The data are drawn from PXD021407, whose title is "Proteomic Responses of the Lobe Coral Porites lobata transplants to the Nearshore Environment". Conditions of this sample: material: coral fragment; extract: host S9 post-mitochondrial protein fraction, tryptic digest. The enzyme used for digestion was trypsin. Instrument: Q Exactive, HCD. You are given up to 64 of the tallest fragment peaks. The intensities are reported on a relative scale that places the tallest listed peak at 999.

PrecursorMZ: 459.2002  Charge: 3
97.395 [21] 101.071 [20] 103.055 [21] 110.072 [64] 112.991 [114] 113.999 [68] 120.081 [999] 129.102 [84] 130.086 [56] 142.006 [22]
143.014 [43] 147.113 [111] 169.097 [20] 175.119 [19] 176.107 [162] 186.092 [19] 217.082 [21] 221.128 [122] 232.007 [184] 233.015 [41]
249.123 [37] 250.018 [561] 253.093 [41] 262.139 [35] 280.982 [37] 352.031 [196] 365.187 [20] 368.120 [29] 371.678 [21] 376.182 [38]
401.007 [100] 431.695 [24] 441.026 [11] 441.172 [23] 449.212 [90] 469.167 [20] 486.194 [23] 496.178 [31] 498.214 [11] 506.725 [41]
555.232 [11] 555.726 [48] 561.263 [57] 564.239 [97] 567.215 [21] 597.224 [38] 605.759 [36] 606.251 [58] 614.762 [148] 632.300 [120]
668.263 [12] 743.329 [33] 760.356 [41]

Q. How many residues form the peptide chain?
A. 12 residues in total.

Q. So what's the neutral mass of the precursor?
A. M = (m/z − 1.00728) × 3 = 1374.579 Da.

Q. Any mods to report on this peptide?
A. Nope.

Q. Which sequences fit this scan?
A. FTDDHQAGQNDK [99%]

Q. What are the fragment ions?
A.
  101.071 imm Q
  110.072 imm H
  120.081 imm F
  129.102 y1-18
  130.086 y1-17
  147.113 y1
  217.082 internal TD
  221.128 a2
  249.123 b2
  253.093 internal DH
  262.139 y2
  368.120 internal DDH
  371.678 y7-18^2
  376.182 y3
  449.212 y8^2
  469.167 internal TDDH
  496.178 internal DDHQ
  498.214 y9-17^2
  506.725 y9^2
  555.232 y10-18^2
  555.726 y10-17^2
  561.263 y5
  564.239 y10^2
  605.759 y11-18^2
  614.762 y11^2
  632.300 y6
  743.329 y7-17
  760.356 y7

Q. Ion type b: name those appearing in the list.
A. b2.